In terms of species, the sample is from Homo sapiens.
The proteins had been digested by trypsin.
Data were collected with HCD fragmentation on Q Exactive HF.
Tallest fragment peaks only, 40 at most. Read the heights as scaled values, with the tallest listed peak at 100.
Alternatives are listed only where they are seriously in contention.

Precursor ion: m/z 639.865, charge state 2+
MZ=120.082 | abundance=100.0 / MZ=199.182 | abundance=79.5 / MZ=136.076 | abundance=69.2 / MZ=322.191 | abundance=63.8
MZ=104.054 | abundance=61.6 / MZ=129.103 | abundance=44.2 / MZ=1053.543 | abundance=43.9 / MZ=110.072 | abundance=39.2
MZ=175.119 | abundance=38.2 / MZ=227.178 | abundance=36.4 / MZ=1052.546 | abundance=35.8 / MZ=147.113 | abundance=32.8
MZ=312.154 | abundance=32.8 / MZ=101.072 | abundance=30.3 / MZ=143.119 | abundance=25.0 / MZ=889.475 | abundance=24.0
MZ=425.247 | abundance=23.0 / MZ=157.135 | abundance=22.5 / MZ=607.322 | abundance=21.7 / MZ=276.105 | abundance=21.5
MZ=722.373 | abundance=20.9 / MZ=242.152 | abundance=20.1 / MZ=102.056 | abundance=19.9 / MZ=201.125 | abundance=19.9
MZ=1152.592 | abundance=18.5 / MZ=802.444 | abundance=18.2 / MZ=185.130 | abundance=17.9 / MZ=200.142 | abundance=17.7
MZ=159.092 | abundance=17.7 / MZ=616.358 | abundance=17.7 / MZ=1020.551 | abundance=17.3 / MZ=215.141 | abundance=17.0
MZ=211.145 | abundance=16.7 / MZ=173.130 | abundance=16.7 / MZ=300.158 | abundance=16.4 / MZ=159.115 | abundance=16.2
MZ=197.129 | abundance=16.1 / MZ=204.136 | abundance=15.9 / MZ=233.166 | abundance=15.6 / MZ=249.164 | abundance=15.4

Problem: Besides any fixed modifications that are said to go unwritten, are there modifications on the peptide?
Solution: No.

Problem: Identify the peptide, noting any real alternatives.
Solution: ILYSWGELLGK (high, 99%)

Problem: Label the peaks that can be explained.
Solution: {"y1": 147.113, "y2": 204.136, "y6": 616.358, "y7": 802.444, "y8": 889.475, "y9": 1052.546, "b2": 227.178, "y1-18": 129.103, "a2": 199.182, "GEL internal": 300.158, "E immonium": 102.056, "Y immonium": 136.076, "W immonium": 159.092, "y9 M+1": 1053.543}

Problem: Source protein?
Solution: Rab GTPase-activating protein 1-like (RABGAP1L, Q5R372), residues 509 to 519.

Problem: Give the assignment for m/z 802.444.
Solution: The signal at m/z 802.444 corresponds to y7, namely the last 7 residues (WGELLGK), charge 1+.

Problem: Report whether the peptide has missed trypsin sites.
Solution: Count: 0.

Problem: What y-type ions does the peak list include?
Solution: y1, y2, y6, y7, y8 and y9.